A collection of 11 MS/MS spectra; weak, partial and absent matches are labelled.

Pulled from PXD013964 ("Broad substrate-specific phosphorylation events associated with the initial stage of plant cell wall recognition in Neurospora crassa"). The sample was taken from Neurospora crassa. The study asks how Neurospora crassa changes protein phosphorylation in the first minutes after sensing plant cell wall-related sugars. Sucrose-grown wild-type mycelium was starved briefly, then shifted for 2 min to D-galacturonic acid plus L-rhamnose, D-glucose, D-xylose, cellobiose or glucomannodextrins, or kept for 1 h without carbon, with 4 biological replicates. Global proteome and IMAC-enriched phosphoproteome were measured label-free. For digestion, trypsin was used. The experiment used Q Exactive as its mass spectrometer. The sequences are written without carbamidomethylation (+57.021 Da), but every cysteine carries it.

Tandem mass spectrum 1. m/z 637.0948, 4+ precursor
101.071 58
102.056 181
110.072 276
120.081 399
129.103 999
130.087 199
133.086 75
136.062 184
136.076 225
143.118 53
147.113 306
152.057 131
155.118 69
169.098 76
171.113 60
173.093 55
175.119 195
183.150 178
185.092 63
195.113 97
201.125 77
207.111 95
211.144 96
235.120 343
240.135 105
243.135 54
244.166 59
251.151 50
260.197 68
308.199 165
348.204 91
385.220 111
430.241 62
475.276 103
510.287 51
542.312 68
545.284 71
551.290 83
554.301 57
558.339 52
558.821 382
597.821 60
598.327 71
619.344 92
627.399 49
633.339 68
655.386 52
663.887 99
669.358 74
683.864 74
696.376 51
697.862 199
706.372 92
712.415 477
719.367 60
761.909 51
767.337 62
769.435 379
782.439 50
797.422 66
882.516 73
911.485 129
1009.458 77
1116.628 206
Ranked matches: {"KQS[+79.9663]ITELELPPIPHLPNKSPAR": "60%", "KQSIT[+79.9663]ELELPPIPHLPNKSPAR": "40%"}
Annotated peaks under the best match: 101.071 = imm(Q), 102.056 = imm(E), 110.072 = imm(H), 120.081 = b2-H2O 2+, 169.098 = int. PA, 175.119 = y1, 183.150 = int. LP-CO, 185.092 = int. SP, 195.113 = int. PP, 207.111 = y4-NH3 2+, 211.144 = int. LP, 235.120 = int. PH, 240.135 = b2-NH3, 243.135 = int. EL, 251.151 = int. HL, 308.199 = int. LPP, 348.204 = int. IPH, 385.220 = y7 2+, 430.241 = y4, 475.276 = y13 3+, 510.287 = y9 2+, 542.312 = int. PPIPH, 558.339 = y5, 558.821 = y10 2+, 663.887 = y12 2+, 669.358 = b6-H3PO4, 706.372 = b12-H2O 2+, 712.415 = y13 2+, 767.337 = b6, 769.435 = y7, 782.439 = b7-H3PO4, 882.516 = y8, 911.485 = b8-H3PO4, 1009.458 = b8, 1116.628 = y10

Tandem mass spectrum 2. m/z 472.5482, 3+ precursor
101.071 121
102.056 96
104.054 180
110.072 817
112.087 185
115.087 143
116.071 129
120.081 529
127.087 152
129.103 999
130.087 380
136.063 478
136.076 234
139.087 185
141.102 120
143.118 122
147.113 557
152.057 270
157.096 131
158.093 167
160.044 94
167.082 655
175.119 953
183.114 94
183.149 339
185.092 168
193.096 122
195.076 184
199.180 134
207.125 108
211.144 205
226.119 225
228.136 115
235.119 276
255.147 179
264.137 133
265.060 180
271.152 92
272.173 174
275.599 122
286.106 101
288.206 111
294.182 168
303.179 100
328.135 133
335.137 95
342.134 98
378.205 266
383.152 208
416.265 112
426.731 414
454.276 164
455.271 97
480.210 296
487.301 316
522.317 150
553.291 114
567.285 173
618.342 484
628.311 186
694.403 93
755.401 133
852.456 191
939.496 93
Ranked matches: {"SES[+79.9663]PPPLGYNFK": "75%", "S[+79.9663]ESPPPLGYNFK": "25%"}
Annotated peaks under the best match: 102.056 = imm(E), 120.081 = imm(F), 129.103 = y1-H2O, 130.087 = y1-NH3, 136.076 = imm(Y), 147.113 = y1, 286.106 = b3-H3PO4, 294.182 = y2, 383.152 = b4-H3PO4, 480.210 = b5-H3PO4, 628.311 = y5

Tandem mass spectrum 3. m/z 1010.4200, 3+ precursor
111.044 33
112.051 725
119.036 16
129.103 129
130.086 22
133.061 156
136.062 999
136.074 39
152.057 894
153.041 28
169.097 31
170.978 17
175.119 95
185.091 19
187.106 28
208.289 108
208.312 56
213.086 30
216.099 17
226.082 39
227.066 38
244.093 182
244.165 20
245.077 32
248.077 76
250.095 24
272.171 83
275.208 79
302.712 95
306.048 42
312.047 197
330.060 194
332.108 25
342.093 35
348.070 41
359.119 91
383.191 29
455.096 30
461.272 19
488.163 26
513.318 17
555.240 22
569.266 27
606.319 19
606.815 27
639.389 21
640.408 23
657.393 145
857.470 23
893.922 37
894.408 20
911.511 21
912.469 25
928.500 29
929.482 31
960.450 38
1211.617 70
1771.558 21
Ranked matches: {"DQDES[+79.9663]PATESTEDVSM[+15.9949]PDAAAEPVADKK": "70%", "DQDESPATESTEDVS[+79.9663]M[+15.9949]PDAAAEPVADKK": "10%", "DQDESPATES[+79.9663]TEDVSM[+15.9949]PDAAAEPVADKK": "5%"}
Annotated peaks under the best match: 129.103 = y1-H2O, 130.086 = y1-NH3, 187.106 = y3-NH3 2+, 216.099 = a2, 226.082 = b2-H2O, 227.066 = b2-NH3, 244.093 = b2, 275.208 = y2, 342.093 = b3-NH3, 359.119 = b3, 461.272 = y4, 488.163 = b4, 606.319 = y12 2+, 606.815 = y12 2+ 13C, 639.389 = y6-H2O, 657.393 = y6, 857.470 = y8, 928.500 = y9, 1211.617 = y12

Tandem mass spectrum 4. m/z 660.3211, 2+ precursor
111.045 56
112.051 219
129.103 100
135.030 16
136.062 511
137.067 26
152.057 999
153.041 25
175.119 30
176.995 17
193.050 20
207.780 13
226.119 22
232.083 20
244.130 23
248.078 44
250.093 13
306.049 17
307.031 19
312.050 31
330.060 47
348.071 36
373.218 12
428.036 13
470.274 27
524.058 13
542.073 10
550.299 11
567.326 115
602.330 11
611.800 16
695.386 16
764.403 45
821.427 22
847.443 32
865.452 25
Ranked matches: {"LDKTS[+79.9663]QPPPTR": "80%", "LDKT[+79.9663]SQPPPTR": "10%"}
Annotated peaks under the best match: 175.119 = y1, 373.218 = y3, 470.274 = y4, 550.299 = y5-NH3, 567.326 = y5, 695.386 = y6, 764.403 = y7-H3PO4, 865.452 = y8-H3PO4

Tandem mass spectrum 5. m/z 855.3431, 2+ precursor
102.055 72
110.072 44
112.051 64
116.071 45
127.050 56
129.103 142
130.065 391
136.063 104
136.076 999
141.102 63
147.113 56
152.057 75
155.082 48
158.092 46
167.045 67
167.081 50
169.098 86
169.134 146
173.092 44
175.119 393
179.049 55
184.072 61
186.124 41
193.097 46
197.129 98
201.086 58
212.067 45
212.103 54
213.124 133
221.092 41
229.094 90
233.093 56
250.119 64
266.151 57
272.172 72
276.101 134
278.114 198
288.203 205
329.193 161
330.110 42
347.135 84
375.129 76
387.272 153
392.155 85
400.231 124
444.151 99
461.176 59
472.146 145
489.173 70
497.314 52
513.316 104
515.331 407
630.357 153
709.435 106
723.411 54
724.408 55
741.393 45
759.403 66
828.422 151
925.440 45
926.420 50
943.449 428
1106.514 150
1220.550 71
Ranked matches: {"GGYNNYDS[+79.9663]EDGAVLR": "99%"}
Annotated peaks: 102.055 = imm(E), 136.076 = imm(Y), 158.092 = y1-NH3, 175.119 = y1, 193.097 = int. GY-CO, 221.092 = int. GY, 229.094 = int. NN, 250.119 = a3, 278.114 = b3, 288.203 = y2, 375.129 = b4-NH3, 387.272 = y3, 392.155 = b4, 489.173 = b5-NH3, 515.331 = y5, 630.357 = y6, 741.393 = y7-H2O, 759.403 = y7, 828.422 = y8-H3PO4, 943.449 = y9-H3PO4, 1106.514 = y10-H3PO4, 1220.550 = y11-H3PO4

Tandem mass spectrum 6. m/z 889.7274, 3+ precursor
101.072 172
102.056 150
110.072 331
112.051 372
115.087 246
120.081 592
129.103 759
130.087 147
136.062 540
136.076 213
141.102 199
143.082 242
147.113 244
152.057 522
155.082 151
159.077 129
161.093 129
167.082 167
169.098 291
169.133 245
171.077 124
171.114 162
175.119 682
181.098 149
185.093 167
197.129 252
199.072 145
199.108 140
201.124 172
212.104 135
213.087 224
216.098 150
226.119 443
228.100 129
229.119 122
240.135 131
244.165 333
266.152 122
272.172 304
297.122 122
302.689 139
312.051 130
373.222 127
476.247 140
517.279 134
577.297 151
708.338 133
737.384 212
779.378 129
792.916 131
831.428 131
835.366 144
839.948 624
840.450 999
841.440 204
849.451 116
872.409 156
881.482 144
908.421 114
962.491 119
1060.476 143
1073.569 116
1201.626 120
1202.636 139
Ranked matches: {"AKLT[+79.9663]PDEPQLLDADGDEAMTNGASK": "90%"}
Annotated peaks: 101.072 = imm(Q), 102.056 = imm(E), 129.103 = y1-H2O, 130.087 = y1-NH3, 147.113 = y1, 476.247 = y5, 577.297 = y6, 708.338 = y7, 737.384 = b7-H3PO4, 779.378 = y8, 835.366 = b7, 908.421 = y9, 962.491 = b9-H3PO4, 1060.476 = b9

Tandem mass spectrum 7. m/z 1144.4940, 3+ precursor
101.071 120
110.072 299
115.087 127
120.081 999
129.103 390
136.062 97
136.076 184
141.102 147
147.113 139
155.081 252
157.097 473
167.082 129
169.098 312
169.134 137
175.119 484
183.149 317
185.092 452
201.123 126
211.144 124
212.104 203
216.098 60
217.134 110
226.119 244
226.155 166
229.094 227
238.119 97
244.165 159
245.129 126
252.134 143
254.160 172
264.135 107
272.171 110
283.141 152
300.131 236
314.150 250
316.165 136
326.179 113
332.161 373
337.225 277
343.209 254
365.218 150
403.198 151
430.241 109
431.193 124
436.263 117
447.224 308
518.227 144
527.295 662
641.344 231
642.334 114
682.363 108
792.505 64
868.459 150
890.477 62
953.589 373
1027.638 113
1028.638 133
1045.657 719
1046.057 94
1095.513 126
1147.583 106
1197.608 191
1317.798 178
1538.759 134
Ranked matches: {"SPFADGTS[+79.9663]NGS[+79.9663]YDHLALGGNLSQNNLNPSPAR": "30%", "SPFADGT[+79.9663]SNGS[+79.9663]YDHLALGGNLSQNNLNPSPAR": "15%", "SPFADGT[+79.9663]S[+79.9663]NGSYDHLALGGNLSQNNLNPSPAR": "15%", "SPFADGTS[+79.9663]NGSY[+79.9663]DHLALGGNLSQNNLNPSPAR": "10%"}
Annotated peaks under the best match: 101.071 = imm(Q), 110.072 = imm(H), 120.081 = imm(F), 136.076 = imm(Y), 141.102 = int. PA-CO, 157.097 = a2, 167.082 = b2-H2O, 169.098 = int. PA, 175.119 = y1, 185.092 = b2, 201.123 = int. LS, 212.104 = int. NP, 216.098 = int. SQ, 217.134 = int. PF-CO, 229.094 = int. NN, 245.129 = int. PF, 314.150 = b3-H2O, 316.165 = int. PFA, 326.179 = y3-NH3, 332.161 = b3, 343.209 = y3, 403.198 = b4, 430.241 = y4, 431.193 = int. PFAD, 518.227 = b5, 527.295 = y5, 641.344 = y6, 868.459 = y8, 1197.608 = y11, 1538.759 = y15

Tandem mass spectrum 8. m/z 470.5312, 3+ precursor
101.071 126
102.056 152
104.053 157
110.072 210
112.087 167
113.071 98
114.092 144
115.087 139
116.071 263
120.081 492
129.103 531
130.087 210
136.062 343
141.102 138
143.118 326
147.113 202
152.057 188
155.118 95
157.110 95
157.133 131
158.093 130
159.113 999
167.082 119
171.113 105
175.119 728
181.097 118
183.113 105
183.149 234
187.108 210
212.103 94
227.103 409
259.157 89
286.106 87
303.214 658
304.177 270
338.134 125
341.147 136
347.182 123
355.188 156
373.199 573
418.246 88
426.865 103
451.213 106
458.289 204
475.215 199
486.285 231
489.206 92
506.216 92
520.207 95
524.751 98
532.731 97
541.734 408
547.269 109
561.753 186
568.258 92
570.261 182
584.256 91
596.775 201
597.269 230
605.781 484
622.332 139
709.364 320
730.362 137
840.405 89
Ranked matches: {"SVS[+79.9663]DTMSGFDKR": "70%", "SVSDT[+79.9663]MSGFDKR": "15%", "S[+79.9663]VSDTMSGFDKR": "10%"}
Annotated peaks under the best match: 104.053 = imm(M), 112.087 = imm(R-NH3), 120.081 = imm(F), 157.110 = y1-H2O, 158.093 = y1-NH3, 159.113 = a2, 175.119 = y1, 187.108 = b2, 303.214 = y2, 355.188 = y6 2+, 418.246 = y3, 622.332 = y5, 709.364 = y6, 840.405 = y7

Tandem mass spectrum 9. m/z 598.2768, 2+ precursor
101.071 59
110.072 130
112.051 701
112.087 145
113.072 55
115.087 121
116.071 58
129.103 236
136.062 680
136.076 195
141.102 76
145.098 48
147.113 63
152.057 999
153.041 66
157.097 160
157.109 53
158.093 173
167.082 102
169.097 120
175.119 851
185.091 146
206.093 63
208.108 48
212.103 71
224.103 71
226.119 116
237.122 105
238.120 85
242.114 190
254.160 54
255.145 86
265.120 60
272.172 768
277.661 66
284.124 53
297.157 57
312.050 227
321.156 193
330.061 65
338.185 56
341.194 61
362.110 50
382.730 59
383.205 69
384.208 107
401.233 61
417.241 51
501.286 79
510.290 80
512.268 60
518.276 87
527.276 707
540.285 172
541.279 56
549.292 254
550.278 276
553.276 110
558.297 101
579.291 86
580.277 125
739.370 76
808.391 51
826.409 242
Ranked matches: {"SPLSDRTS[+79.9663]PR": "85%"}
Annotated peaks: 112.087 = imm(R-NH3), 157.097 = a2, 157.109 = y1-H2O, 158.093 = y1-NH3, 167.082 = b2-H2O, 175.119 = y1, 185.091 = b2, 254.160 = y2-H2O, 255.145 = y2-NH3, 272.172 = y2, 341.194 = y3-H3PO4, 549.292 = prec-H3PO4 2+, 739.370 = b7-H2O, 826.409 = b8-H3PO4

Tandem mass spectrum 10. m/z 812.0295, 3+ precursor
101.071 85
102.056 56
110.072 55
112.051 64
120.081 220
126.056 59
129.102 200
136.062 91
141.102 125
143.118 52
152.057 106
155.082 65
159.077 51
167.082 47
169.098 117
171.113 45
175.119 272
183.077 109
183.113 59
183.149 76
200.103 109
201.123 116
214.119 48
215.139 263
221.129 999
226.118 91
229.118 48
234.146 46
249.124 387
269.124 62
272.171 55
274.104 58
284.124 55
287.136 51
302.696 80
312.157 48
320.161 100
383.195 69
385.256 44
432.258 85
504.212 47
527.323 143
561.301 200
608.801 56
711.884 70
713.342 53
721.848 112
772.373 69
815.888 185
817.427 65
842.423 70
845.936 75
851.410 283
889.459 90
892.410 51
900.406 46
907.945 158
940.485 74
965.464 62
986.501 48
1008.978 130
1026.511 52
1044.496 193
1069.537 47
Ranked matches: {"TFASDLASTPERVS[+79.9663]SEDESAVR": "80%", "TFASDLASTPERVSS[+79.9663]EDESAVR": "15%"}
Annotated peaks under the best match: 102.056 = imm(E), 120.081 = imm(F), 143.118 = int. AV-CO, 159.077 = int. AS, 171.113 = int. AV, 175.119 = y1, 201.123 = int. DL-CO, 221.129 = a2, 229.118 = int. DL, 249.124 = b2, 274.104 = int. ASD, 320.161 = b3, 432.258 = y4, 504.212 = b5-H2O, 561.301 = y5, 608.801 = y11-H3PO4 2+, 721.848 = y13-H3PO4 2+, 772.373 = y14-H3PO4 2+, 815.888 = y15-H3PO4 2+, 851.410 = y16-H3PO4 2+, 892.410 = y8, 900.406 = y16 2+, 907.945 = y17-H3PO4 2+, 965.464 = y18-H3PO4 2+, 1008.978 = y19-H3PO4 2+, 1044.496 = y20-H3PO4 2+

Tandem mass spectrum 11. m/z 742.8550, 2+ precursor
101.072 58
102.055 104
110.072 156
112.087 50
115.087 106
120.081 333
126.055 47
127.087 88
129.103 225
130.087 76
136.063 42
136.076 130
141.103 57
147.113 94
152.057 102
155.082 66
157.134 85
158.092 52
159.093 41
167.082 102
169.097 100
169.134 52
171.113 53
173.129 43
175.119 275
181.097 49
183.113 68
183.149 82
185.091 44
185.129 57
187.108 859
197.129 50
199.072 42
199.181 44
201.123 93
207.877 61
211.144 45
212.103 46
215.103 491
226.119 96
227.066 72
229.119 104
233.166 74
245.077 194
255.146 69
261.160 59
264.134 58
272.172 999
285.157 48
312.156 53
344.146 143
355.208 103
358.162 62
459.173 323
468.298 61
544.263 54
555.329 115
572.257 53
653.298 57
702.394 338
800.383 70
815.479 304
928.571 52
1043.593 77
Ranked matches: {"DVEDIIFSLT[+79.9663]PR": "98%"}
Annotated peaks: 102.055 = imm(E), 112.087 = imm(R-NH3), 120.081 = imm(F), 158.092 = y1-NH3, 173.129 = int. SL-CO, 175.119 = y1, 183.113 = int. SL-H2O, 187.108 = a2, 201.123 = int. SL, 215.103 = b2, 227.066 = int. ED-H2O, 229.119 = int. VE, 233.166 = int. IF-CO, 245.077 = int. ED, 255.146 = y2-NH3, 261.160 = int. IF, 272.172 = y2, 344.146 = b3, 355.208 = y3-H3PO4, 358.162 = int. EDI, 459.173 = b4, 468.298 = y4-H3PO4, 544.263 = a5, 555.329 = y5-H3PO4, 572.257 = b5, 653.298 = y5, 702.394 = y6-H3PO4, 815.479 = y7-H3PO4, 928.571 = y8-H3PO4, 1043.593 = y9-H3PO4